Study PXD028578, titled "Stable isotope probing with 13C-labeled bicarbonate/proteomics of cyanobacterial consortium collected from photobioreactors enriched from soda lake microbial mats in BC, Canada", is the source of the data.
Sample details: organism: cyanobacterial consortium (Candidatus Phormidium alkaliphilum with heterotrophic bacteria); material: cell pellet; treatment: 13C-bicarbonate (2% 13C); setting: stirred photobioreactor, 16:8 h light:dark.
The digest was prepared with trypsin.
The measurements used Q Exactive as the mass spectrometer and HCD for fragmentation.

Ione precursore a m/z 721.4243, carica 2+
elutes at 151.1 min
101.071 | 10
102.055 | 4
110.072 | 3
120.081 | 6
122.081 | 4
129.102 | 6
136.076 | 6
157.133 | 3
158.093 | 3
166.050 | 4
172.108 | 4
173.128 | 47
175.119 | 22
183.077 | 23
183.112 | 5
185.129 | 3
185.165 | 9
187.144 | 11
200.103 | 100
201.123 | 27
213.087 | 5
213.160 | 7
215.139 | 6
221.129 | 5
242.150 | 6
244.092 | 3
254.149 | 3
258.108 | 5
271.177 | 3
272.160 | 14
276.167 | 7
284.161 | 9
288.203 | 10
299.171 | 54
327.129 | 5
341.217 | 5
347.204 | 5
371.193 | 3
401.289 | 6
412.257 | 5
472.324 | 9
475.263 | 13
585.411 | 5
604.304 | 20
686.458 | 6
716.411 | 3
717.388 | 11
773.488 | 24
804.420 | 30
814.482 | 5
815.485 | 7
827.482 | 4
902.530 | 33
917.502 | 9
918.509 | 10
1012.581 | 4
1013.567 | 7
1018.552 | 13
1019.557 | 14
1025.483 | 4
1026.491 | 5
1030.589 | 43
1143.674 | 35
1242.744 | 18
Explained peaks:
175.12	y1
288.20	y2
401.29	y3
472.32	y4
585.41	y5
686.46	y6
773.49	y7
902.53	y8
1030.59	y9
1143.67	y10
1242.74	y11
200.10	b2
299.17	b3
412.26	b4
158.09	y1-NH3
1012.58	y9-H2O
1013.57	y9-NH3
183.08	b2-NH3
172.11	a2
271.18	a3
157.13	int(LA-CO)
185.13	int(LA)
185.17	int(VL-CO)
187.14	int(TL-CO)
213.16	int(VL)
215.14	int(TL)
242.15	int(LQ)
258.11	int(QE)
341.22	int(QVL)
371.19	int(LQE)
101.07	immonium Q
102.06	immonium E
Proposed peptides:
- AQVLQESTLALLR (99%)
Chemical formula: C63H112N18O20
Calculated mass: 1440.8300 Da
Intensity explained: 61%
Bond coverage: 11 of 12
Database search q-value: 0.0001
Neutral mass: 1440.834 Da
Order not fixed by the main ion series: A1-Q2